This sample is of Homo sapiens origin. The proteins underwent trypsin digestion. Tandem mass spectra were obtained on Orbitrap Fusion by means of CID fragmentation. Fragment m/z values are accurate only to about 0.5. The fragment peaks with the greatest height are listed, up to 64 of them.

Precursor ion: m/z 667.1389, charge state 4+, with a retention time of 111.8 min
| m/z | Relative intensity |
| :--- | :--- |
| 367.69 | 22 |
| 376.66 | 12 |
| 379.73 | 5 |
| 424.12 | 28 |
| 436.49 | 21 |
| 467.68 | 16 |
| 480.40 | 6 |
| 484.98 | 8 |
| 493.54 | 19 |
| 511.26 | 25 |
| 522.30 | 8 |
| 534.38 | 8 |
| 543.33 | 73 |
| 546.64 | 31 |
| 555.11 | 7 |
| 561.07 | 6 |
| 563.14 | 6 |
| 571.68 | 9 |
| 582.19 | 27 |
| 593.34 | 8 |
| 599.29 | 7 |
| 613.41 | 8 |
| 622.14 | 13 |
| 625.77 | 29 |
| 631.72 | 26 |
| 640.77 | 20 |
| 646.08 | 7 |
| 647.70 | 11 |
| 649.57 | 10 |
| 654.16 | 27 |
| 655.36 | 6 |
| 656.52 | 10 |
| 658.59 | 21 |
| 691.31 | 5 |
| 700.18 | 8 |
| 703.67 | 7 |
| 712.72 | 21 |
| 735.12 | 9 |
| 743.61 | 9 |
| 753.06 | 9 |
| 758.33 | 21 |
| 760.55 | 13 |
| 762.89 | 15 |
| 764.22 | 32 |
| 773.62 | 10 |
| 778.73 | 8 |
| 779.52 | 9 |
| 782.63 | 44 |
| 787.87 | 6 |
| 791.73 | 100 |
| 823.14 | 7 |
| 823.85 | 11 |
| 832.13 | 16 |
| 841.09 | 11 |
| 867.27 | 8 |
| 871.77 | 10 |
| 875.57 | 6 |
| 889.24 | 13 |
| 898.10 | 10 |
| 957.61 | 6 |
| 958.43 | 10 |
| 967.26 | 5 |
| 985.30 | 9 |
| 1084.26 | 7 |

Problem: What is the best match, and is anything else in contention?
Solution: (+229.16)-ELATNLNVGTSSSAASSLK(+229.16)K(+229.16) (0.99)

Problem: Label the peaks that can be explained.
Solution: b(3) 543.33, y(6)^2 546.64, b(10)^2 622.14, b(11)-18^2 656.52, y(10)^2 712.72, b(13)-18^2 743.61, b(5) 758.33, y(11)^2 762.89, y(12)-18^2 782.63, b(14)^2 787.87, y(12)^2 791.73, y(13)^2 841.09, b(16)^2 867.27, y(14)^2 898.10

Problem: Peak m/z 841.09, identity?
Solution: What appears at m/z 841.09 is y(13)^2, namely the last 13 residues (VGTSSSAASSLKK), charge 2+.

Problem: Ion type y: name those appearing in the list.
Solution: y6, y10, y11, y12, y13 and y14.

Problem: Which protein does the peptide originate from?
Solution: AT-rich interactive domain-containing protein 1A (ARID1A, O14497), residues 1075 to 1094; it is shared, with other genes numbering 1.

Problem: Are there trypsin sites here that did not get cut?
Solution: missed=1; after K19.